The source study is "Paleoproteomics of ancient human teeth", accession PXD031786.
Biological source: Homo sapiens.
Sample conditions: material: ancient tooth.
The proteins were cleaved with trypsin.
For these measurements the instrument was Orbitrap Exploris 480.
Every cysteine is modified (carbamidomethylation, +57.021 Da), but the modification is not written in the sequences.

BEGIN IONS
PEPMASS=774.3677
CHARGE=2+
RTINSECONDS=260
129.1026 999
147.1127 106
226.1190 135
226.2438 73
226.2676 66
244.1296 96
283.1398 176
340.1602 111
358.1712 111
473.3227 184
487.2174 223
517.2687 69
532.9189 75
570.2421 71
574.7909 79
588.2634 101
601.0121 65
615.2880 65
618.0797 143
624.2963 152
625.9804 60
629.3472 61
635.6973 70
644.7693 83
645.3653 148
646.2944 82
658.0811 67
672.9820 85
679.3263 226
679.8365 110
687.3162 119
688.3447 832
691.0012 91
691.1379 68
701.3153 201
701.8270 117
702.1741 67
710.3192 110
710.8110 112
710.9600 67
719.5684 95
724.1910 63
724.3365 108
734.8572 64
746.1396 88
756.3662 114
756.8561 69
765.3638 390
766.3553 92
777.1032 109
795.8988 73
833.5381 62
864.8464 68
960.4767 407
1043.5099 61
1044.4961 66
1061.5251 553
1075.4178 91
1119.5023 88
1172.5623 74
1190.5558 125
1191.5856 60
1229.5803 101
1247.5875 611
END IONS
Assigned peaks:
m/z 147.1127: y1 +K
m/z 473.3227: y4 +RGI
m/z 645.3653: y6 +GD
m/z 960.4767: y9 +GEQ(deam)
m/z 1061.5251: y10 +T
m/z 1190.5558: y11 +E
m/z 1247.5875: y12 +G
m/z 624.2963: y12++
m/z 688.3447: y13++ +K
m/z 358.1712: b4
m/z 487.2174: b5 +E
m/z 588.2634: b6 +T
m/z 1075.4178: b11
m/z 644.7693: b13++ +RG
m/z 701.3153: b14++ +I
m/z 129.1026: y1-H2O
m/z 1043.5099: y10-H2O
m/z 1044.4961: y10-NH3
m/z 1172.5623: y11-H2O
m/z 1229.5803: y12-H2O
m/z 615.2880: y12-H2O++
m/z 679.8365: y13-NH3++
m/z 283.1398: b3-H2O
m/z 340.1602: b4-H2O
m/z 765.3638: parent-H2O++
m/z 244.1296: DK internal
Top candidate: GDKGETGEQ(deam)GDRGIK
Chance of being right: 98%
Modifications: deamidation on Q9; Theoretical neutral mass: 1546.7223 Da; Matched intensity: 65%; Cleavages seen: 9 of 14; Protein's organism: Homo sapiens; Precursor neutral mass: 1546.721 Da; Residues the ladder does not order: G1-D2, G7-Q9, G10-D11, R12-G13